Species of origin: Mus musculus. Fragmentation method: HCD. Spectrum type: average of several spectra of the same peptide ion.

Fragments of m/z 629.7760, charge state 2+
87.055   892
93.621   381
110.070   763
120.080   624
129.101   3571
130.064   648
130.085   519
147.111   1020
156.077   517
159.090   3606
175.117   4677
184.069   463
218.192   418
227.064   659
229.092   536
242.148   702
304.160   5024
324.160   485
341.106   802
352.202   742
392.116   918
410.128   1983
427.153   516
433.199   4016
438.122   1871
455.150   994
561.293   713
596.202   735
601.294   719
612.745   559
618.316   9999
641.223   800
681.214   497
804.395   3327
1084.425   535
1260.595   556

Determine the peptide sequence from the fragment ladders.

In neutral form, the 2+ precursor at m/z 629.7760 has a mass of 1257.537 Da.

y series, read from the C-terminus, starting from water plus a proton (19.018):
y1 175.117: +156.099 = R
y2 304.160: +129.043 = E
y3 433.199: +129.039 = E
y4 561.293: +128.094 = K
y5 618.316: +57.023 = G
y6 804.395: +186.079 = W
Subtract the last y ion from the whole peptide (MH+): 454.15 = a gap that this step does not resolve

The b series is read from the N-terminus and starts from a proton (1.007):
b ion 227.064: +226.057 = a gap that this step does not resolve
b ion 341.106: +114.042 = N
b ion 455.150: +114.044 = N
b ion 641.223: +186.073 = W
b ion 1084.425: +443.202 = a gap that this step does not resolve
(MH+ - H2O) less the final b ion: 156.11 = R

Result: [gap 226.057]NNWGKEER, incomplete where a mass is shown.

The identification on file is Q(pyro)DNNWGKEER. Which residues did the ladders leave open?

Q(pyro)D weighs 226.059, for the gap of 226.057.
Total: 1257.537 Da calculated, 1257.537 Da from the precursor.

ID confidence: high, 99%
Peak labels: 87.055 [Imm-N], 159.090 [Imm-W], 175.117 [y1], 227.064 [b2], 229.092 [int NN], 304.160 [y2], 341.106 [b3], 427.153 [a4], 433.199 [y3], 438.122 [b4-NH3], 455.150 [b4], 561.293 [y4], 601.294 [y5-NH3], 618.316 [y5], 641.223 [b5], 681.214 [b6-NH3], 804.395 [y6], 1084.425 [b9]